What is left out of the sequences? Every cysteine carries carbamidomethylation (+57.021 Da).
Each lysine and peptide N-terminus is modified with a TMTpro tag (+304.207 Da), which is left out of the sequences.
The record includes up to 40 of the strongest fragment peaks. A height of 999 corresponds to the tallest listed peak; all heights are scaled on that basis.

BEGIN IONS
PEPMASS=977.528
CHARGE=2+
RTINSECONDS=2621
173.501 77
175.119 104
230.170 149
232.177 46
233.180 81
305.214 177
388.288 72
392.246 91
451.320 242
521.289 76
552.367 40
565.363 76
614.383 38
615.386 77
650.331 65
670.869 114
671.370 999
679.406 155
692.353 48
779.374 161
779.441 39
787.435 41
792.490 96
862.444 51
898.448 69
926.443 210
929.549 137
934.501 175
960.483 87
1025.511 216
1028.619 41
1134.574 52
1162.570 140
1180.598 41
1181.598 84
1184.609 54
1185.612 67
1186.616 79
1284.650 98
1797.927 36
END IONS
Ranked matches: {"SEEEFVHINNK": "99%"}
Modified residues: only the fixed ones; Theoretical neutral mass: 1953.0453 Da; Cleavages seen: 10 of 10; Precursor neutral mass: 1953.041 Da
What each peak is: whole tag at 305.214; b1 at 392.246; y1 at 451.320; b2 at 521.289; y2 at 565.363; b3 at 650.331; y3 at 679.406; b4 at 779.374; y4 at 792.490; a5 at 898.448; b5 at 926.443; y5 at 929.549; b6 at 1025.511; y6 at 1028.619; a7 at 1134.574; b7 at 1162.570

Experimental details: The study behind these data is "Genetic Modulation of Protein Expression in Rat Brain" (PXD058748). Biological source: Rattus norvegicus. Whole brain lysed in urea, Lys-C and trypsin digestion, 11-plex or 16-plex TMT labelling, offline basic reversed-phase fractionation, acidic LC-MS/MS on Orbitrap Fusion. Sample conditions: material: whole brain. Proteins were cut into peptides with trypsin. The instrument was Orbitrap Fusion, and the fragmentation method was HCD.